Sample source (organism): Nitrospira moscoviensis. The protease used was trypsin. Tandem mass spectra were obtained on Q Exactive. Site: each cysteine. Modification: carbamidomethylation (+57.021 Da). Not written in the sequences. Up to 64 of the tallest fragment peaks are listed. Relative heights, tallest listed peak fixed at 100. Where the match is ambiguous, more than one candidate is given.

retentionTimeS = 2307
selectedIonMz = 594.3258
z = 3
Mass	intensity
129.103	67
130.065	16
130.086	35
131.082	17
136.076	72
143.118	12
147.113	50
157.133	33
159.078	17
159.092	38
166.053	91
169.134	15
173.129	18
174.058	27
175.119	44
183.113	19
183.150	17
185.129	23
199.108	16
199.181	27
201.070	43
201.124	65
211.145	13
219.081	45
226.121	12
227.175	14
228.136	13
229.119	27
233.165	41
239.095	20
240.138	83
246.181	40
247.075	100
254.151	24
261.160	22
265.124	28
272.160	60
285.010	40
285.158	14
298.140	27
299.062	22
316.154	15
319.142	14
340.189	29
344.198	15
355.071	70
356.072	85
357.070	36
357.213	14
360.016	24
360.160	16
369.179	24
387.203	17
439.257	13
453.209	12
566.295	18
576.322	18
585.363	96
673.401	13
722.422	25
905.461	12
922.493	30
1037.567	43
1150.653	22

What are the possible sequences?
MDISALIDSLHPLEVK (almost certain, 99%)

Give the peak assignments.
ion	m/z
y1-H2O	129.103
y1-NH3	130.086
y1	147.113
a2	219.081
y2	246.181
b2	247.075
internal ISA-H2O	254.151
internal ISA	272.160
internal DIS-H2O	298.140
internal DIS	316.154
internal PLE	340.189
y3-H2O	357.213
b3	360.160
internal PLEV	439.257
internal DSLH	453.209
y5	585.363
y6	722.422
y9	1037.567
y10	1150.653

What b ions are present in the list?
b2 and b3.

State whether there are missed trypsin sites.
None.

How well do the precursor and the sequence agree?
Error +6.4 ppm vs. calculated m/z 594.3220.